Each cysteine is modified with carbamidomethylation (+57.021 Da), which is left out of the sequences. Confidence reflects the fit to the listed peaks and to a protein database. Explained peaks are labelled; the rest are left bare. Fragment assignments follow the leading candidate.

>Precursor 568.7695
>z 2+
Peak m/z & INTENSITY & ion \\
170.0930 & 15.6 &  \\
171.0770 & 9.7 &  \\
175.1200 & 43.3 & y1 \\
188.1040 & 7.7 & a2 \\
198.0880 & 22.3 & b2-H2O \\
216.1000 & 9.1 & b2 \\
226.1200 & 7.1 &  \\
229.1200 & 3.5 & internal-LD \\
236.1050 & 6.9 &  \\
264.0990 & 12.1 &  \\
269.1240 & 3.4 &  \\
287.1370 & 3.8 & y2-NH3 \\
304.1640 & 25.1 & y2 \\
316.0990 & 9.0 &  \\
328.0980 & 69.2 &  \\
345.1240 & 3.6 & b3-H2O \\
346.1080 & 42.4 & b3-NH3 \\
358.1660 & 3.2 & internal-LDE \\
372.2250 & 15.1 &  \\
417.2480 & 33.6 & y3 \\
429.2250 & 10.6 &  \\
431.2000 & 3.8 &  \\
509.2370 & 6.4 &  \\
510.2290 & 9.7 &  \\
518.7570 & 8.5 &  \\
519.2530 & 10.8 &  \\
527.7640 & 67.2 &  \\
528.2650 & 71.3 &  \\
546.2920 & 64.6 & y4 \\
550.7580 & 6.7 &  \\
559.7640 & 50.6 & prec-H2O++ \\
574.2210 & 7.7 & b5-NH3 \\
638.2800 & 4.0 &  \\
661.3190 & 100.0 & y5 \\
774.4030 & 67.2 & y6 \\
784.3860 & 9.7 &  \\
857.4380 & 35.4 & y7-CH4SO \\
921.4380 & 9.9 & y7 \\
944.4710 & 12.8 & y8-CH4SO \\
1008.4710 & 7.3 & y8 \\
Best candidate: QSM[Oxidation]LDEIER, high
PTMs: oxidation on M3 | Formula: C45H77N13O19S | Precursor error: +5.7 ppm | Intensity explained: 61% | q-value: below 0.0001 | Neutral mass: 1135.524 Da | Residues whose order the peaks leave open: none

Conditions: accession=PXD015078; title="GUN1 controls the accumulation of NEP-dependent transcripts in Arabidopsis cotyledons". Source organism: Arabidopsis thaliana. Recorded for this sample: strain: Col-0; genotype: wild type; material: seedlings (cotyledons); treatment: lincomycin; time: 6 days after sowing; extract: soluble protein fraction. Digest: trypsin. Measurements were performed with Q Exactive as the instrument.